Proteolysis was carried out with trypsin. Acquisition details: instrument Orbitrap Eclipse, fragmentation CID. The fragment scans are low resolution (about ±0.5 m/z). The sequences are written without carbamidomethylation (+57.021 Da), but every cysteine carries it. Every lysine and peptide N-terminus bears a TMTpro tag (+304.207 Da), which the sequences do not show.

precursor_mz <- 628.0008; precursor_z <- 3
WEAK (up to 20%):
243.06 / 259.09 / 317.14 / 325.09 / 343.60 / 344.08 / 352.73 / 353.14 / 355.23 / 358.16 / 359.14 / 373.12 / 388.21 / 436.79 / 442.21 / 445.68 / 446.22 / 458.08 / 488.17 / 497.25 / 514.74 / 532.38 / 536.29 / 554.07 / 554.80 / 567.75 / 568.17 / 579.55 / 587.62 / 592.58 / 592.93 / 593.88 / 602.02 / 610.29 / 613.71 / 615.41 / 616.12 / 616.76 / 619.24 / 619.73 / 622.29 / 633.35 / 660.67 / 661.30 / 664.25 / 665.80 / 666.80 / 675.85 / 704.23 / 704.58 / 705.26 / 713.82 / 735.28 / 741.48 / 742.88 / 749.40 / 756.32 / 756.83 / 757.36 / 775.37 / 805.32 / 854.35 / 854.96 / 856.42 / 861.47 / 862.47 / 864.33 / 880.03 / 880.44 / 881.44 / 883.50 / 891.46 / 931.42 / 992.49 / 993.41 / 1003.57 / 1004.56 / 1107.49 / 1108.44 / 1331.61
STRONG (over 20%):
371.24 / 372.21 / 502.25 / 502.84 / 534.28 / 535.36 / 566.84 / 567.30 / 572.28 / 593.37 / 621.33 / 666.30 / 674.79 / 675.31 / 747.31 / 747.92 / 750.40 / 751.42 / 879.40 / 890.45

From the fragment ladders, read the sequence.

Precursor: m/z 628.0008; charge: 3+; neutral mass: 1880.981 Da.

y ions in order from the C-terminus, measured from water plus a proton (19.018):
y? 371.24: +352.22 = unidentified residues
y? 534.28: +163.04 = Y
y? 621.33: +87.05 = S
y? 750.40: +129.07 = E
y? 879.40: +129.00 = E
y? 992.49: +113.09 = L/I
y? 1107.49: +115.00 = D
Delta (MH+ - last y): 774.50 = unidentified residues

b series | from N-terminus | start H+ (1.007):
b2 532.38: +531.37 = possibly A + R, or L/I + N, or Q + V, after taking off the terminal +304.21 (order not shown)
b3 633.35: +100.97 = T
b5 775.37: +142.02 = tentatively A + A
b6 890.45: +115.08 = D
b7 1003.57: +113.12 = L/I

These steps get as far as {531.37}T{142.02}DLEESY{352.22}, leaving the gaps open. L = Leu or Ile.

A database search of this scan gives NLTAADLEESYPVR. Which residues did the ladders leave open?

[TMTpro]-NL weighs 531.334, for the gap of 531.37.
AA weighs 142.074, for the gap of 142.02.
PVR weighs 352.222, for the gap of 352.22.
Calculated mass 1880.980 Da; observed 1880.981 Da.

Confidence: very high
Peaks accounted for: 371.24 [y3], 534.28 [y4], 675.31 [b10 2+], 747.31 [b11-H2O 2+], 566.84 [b8 2+], 502.25 [b7 2+], 750.40 [y6], 890.45 [b6], 372.21 [y3 isotope], 879.40 [y7], 621.33 [y5], 891.46 [b6 isotope], 665.80 [b10-H2O 2+], 756.83 [b11 2+], 1003.57 [b7], 388.21 [b5 2+], 622.29 [y5 isotope], 775.37 [b5], 757.36 [b5-H2O], 633.35 [b3], 532.38 [b2], 1107.49 [y9], 992.49 [y8], 1108.44 [y9 isotope], 615.41 [b3-H2O]